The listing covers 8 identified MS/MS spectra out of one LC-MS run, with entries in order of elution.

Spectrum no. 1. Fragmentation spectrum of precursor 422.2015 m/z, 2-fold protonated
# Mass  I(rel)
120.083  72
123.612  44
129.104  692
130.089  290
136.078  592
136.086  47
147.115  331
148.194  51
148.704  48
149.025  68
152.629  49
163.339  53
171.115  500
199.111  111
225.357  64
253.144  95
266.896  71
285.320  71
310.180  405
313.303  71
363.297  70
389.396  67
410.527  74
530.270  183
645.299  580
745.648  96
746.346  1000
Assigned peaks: 147.12 (y(1)); 310.18 (y(2)); 530.27 (y(4)); 645.30 (y(5)); 746.35 (y(6)); 199.11 (b(2)); 129.10 (y(1)-H2O); 130.09 (y(1)-NH3); 171.12 (a(2)); 136.08 (immonium Y)
Likeliest peptide: PTN(+0.98)GYYK
How sure: very high, 99%
Backbone bonds with an ion: 5 of 6 | Neutral mass: 842.388 Da | Residues whose order the peaks leave open: G4-Y5

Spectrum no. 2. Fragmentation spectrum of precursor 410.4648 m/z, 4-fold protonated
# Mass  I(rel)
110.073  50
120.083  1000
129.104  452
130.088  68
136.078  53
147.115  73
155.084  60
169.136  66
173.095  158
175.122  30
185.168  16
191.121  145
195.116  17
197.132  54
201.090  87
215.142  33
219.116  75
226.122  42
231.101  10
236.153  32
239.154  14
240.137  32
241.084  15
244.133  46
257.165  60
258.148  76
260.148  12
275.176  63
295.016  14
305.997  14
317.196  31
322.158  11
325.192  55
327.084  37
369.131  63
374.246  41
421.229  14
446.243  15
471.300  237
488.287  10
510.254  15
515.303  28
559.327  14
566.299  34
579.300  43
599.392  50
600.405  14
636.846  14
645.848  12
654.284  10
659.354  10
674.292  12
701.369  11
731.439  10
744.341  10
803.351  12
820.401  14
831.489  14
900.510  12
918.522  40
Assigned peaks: 147.12 (y(1)); 275.18 (y(2)); 374.25 (y(3)); 471.30 (y(4)); 236.15 (y(4)++); 599.39 (y(5)); 831.49 (y(7)); 918.52 (y(8)); 129.10 (y(1)-H2O); 130.09 (y(1)-NH3); 257.17 (y(2)-H2O); 258.15 (y(2)-NH3); 900.51 (y(8)-H2O); 241.08 (b(2)-CH4SO); 169.14 (PV-CO internal); 197.13 (PV internal); 260.15 (MK internal); 325.19 (PVQ internal); 120.08 (immonium F)
Likeliest peptide: (+42.01)-M(+15.99)DLFRSTMKPVQK
How sure: high, 90%
Backbone bonds with an ion: 7 of 12 | Neutral mass: 1637.830 Da | Residues whose order the peaks leave open: M1-R5, T7-M8

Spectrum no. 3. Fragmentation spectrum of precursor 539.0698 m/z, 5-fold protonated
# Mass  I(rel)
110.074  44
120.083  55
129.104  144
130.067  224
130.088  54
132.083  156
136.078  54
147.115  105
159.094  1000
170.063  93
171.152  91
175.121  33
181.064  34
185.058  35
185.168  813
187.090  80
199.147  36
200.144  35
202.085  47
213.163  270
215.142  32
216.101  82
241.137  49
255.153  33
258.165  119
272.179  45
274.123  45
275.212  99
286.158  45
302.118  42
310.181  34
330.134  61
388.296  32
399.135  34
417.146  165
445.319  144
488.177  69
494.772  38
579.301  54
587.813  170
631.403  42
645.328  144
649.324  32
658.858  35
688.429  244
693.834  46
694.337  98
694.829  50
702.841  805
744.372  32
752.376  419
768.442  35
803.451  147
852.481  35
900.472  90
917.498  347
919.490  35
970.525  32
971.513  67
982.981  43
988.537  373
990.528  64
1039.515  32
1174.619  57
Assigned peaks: 147.12 (y(1)); 275.21 (y(2)); 388.30 (y(3)); 445.32 (y(4)); 631.40 (y(5)); 688.43 (y(6)); 803.45 (y(7)); 917.50 (y(8)); 988.54 (y(9)); 494.77 (y(9)++); 1174.62 (y(10)); 587.81 (y(10)++); 645.33 (y(11)++); 702.84 (y(12)++); 752.38 (y(13)++); 129.10 (y(1)-H2O); 130.09 (y(1)-NH3); 900.47 (y(8)-NH3); 970.53 (y(9)-H2O); 971.51 (y(9)-NH3); 579.30 (y(10)-NH3++); 693.83 (y(12)-H2O++); 286.16 (b(2)-H2O); 185.17 (IV-CO internal); 213.16 (IV internal); 274.12 (DW-CO internal); 302.12 (DW internal); 330.13 (VDD internal); 417.15 (DDW internal); 120.08 (immonium F); 159.09 (immonium W)
Likeliest peptide: (+43.01)-FIIC(+57.02)ADRRIVDDWANDGWGLKK
How sure: high, 90%
Backbone bonds with an ion: 13 of 21 | Neutral mass: 2690.313 Da | Residues whose order the peaks leave open: F1-I9

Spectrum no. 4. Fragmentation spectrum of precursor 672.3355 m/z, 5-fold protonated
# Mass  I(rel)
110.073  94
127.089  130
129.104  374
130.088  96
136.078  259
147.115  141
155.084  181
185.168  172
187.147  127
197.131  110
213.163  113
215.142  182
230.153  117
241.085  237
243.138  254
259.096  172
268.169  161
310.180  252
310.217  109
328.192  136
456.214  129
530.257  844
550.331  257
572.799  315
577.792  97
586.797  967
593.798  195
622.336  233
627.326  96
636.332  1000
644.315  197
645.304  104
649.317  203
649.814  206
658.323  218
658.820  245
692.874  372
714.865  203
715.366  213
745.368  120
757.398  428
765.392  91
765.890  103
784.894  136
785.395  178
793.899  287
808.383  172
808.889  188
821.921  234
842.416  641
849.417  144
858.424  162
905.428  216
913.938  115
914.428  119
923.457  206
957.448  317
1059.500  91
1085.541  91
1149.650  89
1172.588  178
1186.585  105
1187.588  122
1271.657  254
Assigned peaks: 147.12 (y(1)); 310.18 (y(2)); 644.32 (y(5)); 745.37 (y(6)); 842.42 (y(7)); 957.45 (y(8)); 1085.54 (y(9)); 1186.59 (y(10)); 593.80 (y(10)++); 658.32 (y(11)++); 714.87 (y(12)++); 765.39 (y(13)++); 793.90 (y(14)++); 858.42 (y(15)++); 155.08 (b(2)); 268.17 (b(3)); 1059.50 (b(10)); 530.26 (b(10)++); 1172.59 (b(11)); 586.80 (b(11)++); 1271.66 (b(12)); 636.33 (b(12)++); 692.87 (b(13)++); 757.40 (b(14)++); 821.92 (b(15)++); 129.10 (y(1)-H2O); 130.09 (y(1)-NH3); 649.32 (y(11)-H2O++); 649.81 (y(11)-NH3++); 784.89 (y(14)-H2O++); 849.42 (y(15)-H2O++); 913.94 (y(16)-H2O++); 914.43 (y(16)-NH3++); 577.79 (b(11)-H2O++); 627.33 (b(12)-H2O++); 127.09 (a(2)); 185.17 (IV-CO internal); 187.15 (TL-CO internal); 197.13 (TL-H2O internal); 213.16 (IV internal); 215.14 (TL internal); 230.15 (TK internal); 241.09 (EE-H2O internal); 243.14 (LE internal); 259.10 (EE internal); 310.22 (PIV internal); 328.19 (DLV internal); 110.07 (immonium H); 136.08 (immonium Y); 658.82 (y(11)++ 13C); 715.37 (y(12)++ 13C); 765.89 (y(13)++ 13C); 785.40 (y(14)-H2O++ 13C); 1187.59 (y(10) 13C)
Likeliest peptide: GPIVHTDHSDLVLEEEGTLETKDPTNGYYK
How sure: high, 90%
Backbone bonds with an ion: 20 of 29 | Neutral mass: 3356.641 Da | Residues whose order the peaks leave open: G1-P2, V4-D10, N26-Y28

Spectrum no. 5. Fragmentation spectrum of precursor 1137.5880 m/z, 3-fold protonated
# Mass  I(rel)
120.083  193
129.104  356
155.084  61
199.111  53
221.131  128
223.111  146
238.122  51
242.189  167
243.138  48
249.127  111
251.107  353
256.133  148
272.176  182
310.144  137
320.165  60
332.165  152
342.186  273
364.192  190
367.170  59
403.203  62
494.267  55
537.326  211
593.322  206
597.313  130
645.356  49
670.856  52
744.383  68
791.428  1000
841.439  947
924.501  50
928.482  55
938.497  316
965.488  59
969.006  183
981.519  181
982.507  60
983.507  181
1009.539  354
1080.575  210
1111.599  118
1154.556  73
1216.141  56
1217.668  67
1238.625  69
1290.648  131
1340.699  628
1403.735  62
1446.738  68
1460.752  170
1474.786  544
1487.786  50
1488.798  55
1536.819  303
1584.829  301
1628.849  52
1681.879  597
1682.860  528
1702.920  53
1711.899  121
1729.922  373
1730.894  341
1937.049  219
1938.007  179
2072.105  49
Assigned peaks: 272.18 (y(2)); 593.32 (y(5)); 791.43 (y(7)); 938.50 (y(8)); 1009.54 (y(9)); 1080.58 (y(10)); 1340.70 (y(12)); 670.86 (y(12)++); 1487.79 (y(13)); 744.38 (y(13)++); 1584.83 (y(14)); 1681.88 (y(15)); 841.44 (y(15)++); 969.01 (y(18)++); 251.11 (b(2)); 364.19 (b(3)); 924.50 (b(8)); 981.52 (b(9)); 1290.65 (b(12)); 1403.74 (b(13)); 1474.79 (b(14)); 1628.85 (b(16)); 1729.92 (b(17)); 1711.90 (b(17)-H2O); 223.11 (a(2)); 155.08 (GP internal); 199.11 (PT internal); 238.12 (PGT-H2O internal); 242.19 (IK internal); 256.13 (PGT internal); 310.14 (PPD internal); 332.17 (PYA internal); 342.19 (PPF internal); 367.17 (GPPD internal); 403.20 (PYAA internal); 494.27 (PPDLA internal); 597.31 (PGTPPF internal); 120.08 (immonium F); 1488.80 (y(13) 13C)
Likeliest peptide: SYIKPTSFGPPDLAPGTPPFPYAAFPTPSHPR
How sure: very high, 99%
Backbone bonds with an ion: 18 of 31 | Neutral mass: 3409.742 Da | Residues whose order the peaks leave open: S1-Y2, K4-F8, P10-D12, P15-G16, P21-Y22, P26-T27, P28-H30, P31-R32

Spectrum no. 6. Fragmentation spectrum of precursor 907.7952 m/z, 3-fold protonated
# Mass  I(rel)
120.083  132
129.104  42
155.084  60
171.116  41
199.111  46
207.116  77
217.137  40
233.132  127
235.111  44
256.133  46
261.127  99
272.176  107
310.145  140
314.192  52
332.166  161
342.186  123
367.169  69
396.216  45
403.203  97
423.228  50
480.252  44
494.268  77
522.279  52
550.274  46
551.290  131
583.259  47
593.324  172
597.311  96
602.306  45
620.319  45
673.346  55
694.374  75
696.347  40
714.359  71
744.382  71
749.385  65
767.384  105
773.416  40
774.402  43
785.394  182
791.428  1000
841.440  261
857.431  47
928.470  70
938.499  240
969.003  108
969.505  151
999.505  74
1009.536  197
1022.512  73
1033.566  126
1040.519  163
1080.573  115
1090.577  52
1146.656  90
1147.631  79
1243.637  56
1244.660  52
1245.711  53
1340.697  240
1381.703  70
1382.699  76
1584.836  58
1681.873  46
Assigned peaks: 272.18 (y(2)); 593.32 (y(5)); 694.37 (y(6)); 791.43 (y(7)); 396.22 (y(7)++); 938.50 (y(8)); 1009.54 (y(9)); 1080.57 (y(10)); 1243.64 (y(11)); 1340.70 (y(12)); 744.38 (y(13)++); 1681.87 (y(15)); 841.44 (y(15)++); 969.00 (y(18)++); 235.11 (b(2)); 714.36 (b(7)); 785.39 (b(8)); 1040.52 (b(11)); 1381.70 (b(14)); 773.42 (y(7)-H2O); 774.40 (y(7)-NH3); 583.26 (b(6)-H2O); 696.35 (b(7)-H2O); 767.38 (b(8)-H2O); 1022.51 (b(11)-H2O); 207.12 (a(2)); 155.08 (GP internal); 171.12 (TP-CO internal); 199.11 (TP internal); 233.13 (PY-CO internal); 256.13 (PGT internal); 261.13 (PY internal); 310.15 (PPD internal); 332.17 (PYA internal); 342.19 (PPF internal); 367.17 (GPPD internal); 403.20 (PYAA internal); 423.23 (PPDL internal); 494.27 (PPDLA internal); 550.27 (PYAAF internal); 551.29 (PDLAPG internal); 597.31 (PGTPPF internal); 602.31 (PPFPY internal); 673.35 (PPFPYA internal); 120.08 (immonium F); 969.51 (y(18)++ 13C); 1382.70 (b(14) 13C)
Likeliest peptide: SFGPPDLAPGTPPFPYAAFPTPSHPR
How sure: very high, 99%
Backbone bonds with an ion: 14 of 25 | Neutral mass: 2720.364 Da | Residues whose order the peaks leave open: S1-F2, G3-L7, P9-T11, P22-H24, P25-R26

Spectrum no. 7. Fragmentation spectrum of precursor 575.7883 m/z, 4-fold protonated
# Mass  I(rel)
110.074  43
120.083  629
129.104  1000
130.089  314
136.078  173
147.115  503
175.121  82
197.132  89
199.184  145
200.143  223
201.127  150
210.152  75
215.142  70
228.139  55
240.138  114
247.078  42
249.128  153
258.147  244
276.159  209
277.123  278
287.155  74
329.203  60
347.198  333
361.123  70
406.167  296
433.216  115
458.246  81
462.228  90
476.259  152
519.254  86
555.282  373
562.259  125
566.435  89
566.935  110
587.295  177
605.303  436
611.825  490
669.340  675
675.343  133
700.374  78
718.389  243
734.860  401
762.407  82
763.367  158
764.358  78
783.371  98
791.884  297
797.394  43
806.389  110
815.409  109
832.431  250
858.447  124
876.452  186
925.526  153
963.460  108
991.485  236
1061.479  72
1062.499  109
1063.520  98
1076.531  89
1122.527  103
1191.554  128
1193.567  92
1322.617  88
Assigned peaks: 555.28 (y(9)++); 611.83 (y(10)++); 669.34 (y(11)++); 734.86 (y(12)++); 791.88 (y(13)++); 200.14 (b(2)); 476.26 (b(4)); 605.30 (b(5)); 718.39 (b(6)); 832.43 (b(7)); 963.46 (b(8)); 1191.55 (b(10)); 783.37 (y(13)-NH3++); 329.20 (b(3)-H2O); 458.25 (b(4)-H2O); 700.37 (b(6)-H2O); 815.41 (b(7)-NH3); 1061.48 (b(9)-NH3); 587.30 (b(10)-H2O++); 120.08 (immonium F)
Likeliest peptide: AKFEELNMDLFRSTM(+15.99)KPVQ
How sure: high, 90%
Backbone bonds with an ion: 8 of 18 | Neutral mass: 2299.124 Da | Residues whose order the peaks leave open: A1-K2, F3-E4, F11-Q19

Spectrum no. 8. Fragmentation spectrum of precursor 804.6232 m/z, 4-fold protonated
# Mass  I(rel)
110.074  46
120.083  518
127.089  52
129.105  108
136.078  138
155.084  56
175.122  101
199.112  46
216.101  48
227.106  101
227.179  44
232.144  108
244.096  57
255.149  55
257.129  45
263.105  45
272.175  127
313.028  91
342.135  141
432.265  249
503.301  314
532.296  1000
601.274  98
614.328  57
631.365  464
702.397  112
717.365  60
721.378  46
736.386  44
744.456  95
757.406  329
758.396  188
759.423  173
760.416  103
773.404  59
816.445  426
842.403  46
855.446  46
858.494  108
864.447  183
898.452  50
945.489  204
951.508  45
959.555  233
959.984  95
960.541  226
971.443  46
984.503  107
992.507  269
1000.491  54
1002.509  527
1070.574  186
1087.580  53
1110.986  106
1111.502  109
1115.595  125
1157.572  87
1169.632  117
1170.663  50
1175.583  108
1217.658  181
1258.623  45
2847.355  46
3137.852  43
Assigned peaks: 175.12 (y(1)); 232.14 (y(2)); 432.27 (y(4)); 503.30 (y(5)); 631.37 (y(6)); 702.40 (y(7)); 759.42 (y(8)); 816.45 (y(9)); 945.49 (y(10)); 1002.51 (y(11)); 1115.60 (y(12)); 984.50 (y(11)-H2O); 244.10 (GEG internal); 257.13 (GAQ internal); 120.08 (immonium F)
Likeliest peptide: GTQESDFSRSFNC(+57.02)SARNRLGEGGAQASLGR
How sure: high, 90%
Backbone bonds with an ion: 11 of 29 | Neutral mass: 3214.464 Da | Residues whose order the peaks leave open: G1-R18, S27-L28

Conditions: organism=Homo sapiens. Fragmentation technique: HCD.